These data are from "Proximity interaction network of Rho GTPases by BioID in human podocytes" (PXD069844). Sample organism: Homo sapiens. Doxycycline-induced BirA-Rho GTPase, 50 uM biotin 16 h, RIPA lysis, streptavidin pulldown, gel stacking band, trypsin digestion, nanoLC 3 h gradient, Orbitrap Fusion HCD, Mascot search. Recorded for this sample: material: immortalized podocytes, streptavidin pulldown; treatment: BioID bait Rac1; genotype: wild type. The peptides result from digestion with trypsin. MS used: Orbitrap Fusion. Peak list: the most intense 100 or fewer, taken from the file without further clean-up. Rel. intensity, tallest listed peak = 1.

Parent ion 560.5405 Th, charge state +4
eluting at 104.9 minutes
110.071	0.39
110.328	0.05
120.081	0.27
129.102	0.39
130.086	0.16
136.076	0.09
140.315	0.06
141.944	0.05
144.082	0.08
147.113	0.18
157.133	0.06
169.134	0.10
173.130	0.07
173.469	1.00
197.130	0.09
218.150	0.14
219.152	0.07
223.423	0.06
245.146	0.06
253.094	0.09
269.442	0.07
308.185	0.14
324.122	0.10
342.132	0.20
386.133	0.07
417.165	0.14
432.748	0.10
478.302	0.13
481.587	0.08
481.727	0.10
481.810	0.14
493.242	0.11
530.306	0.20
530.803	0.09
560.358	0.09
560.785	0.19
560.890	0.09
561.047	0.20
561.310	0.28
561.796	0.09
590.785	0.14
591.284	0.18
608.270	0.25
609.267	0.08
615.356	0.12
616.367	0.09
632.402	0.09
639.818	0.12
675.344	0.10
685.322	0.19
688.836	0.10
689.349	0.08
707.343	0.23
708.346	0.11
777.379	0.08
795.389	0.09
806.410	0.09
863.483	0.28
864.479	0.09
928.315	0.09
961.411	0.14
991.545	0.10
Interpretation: [Formyl]-VLDHDVSKEEPVTFHFLAK
Match probability: 0.85
Not ruled out: other [0.15]
Modifications: formylation on the N-terminus | Chemical formula: C103H155N25O31 | Monoisotopic mass: 2238.1321 Da | Bond coverage: 9 of 18 | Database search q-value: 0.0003 | From protein: Merlin (NF2, P35240) | Species: Homo sapiens | Residues whose order the peaks leave open: V1-H4, S7-E10, P11-V12, T13-F14, F16-L17
Explained peaks: 110.071 [H immonium], 120.081 [F immonium], 129.102 [y(1)-H2O+], 130.086 [y(1)-NH3+], 147.113 [y(1)+], 218.150 [y(2)+], 308.185 [y(5)++], 478.302 [y(4)+], 493.242 [b(4)+], 530.306 [y(9)++], 530.803 [y(9)++ isotope], 590.785 [b(10)++], 591.284 [b(10)++ isotope], 608.270 [b(5)+], 615.356 [y(5)+], 688.836 [b(12)++], 707.343 [b(6)+], 708.346 [b(6)+ isotope], 863.483 [y(7)+]